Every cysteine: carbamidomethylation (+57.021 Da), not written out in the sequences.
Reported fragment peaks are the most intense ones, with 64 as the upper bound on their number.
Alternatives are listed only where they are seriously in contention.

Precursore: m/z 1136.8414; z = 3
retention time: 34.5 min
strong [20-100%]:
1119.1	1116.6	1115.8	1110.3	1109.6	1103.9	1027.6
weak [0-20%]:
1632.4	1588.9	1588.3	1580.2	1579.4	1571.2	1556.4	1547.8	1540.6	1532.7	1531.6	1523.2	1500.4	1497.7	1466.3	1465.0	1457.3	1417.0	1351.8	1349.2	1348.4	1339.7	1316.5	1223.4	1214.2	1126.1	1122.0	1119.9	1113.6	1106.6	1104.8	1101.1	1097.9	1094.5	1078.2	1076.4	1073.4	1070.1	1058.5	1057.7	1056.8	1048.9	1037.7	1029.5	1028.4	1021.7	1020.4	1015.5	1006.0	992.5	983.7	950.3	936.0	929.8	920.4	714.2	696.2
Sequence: EAESCDCLQGFQICHSLGGGTGSGM[+15.9949]GTLLISK and a sodium ion in place of a proton (+21.982 Da), position not fixed by the fragments
Match confidence: toss-up
Fragment matches:
* 1351.8 = y15
* 1119.1 = y22²⁺
* 1348.4 = y26²⁺
* 1417.0 = y27²⁺
* 714.2 = b6
* 1531.6 = b29²⁺
* 1588.3 = b30²⁺
* 1110.3 = y22-H2O²⁺
* 696.2 = b6-H2O
* 1466.3 = b28-H2O²⁺
* 1579.4 = b30-H2O²⁺

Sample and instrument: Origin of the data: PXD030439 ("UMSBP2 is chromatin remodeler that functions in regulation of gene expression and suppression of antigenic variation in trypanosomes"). Sample source (organism): Trypanosoma brucei. Sample details: material: cell lysate; treatment: affinity pull-down with TbUMSBP2 bait; extract: high-salt eluate, SDS-PAGE gel band, tryptic digest. Peptides were generated by digestion with trypsin. Instrument: LTQ Orbitrap, CID. Low-resolution MS/MS; allow 0.5 m/z on fragment masses.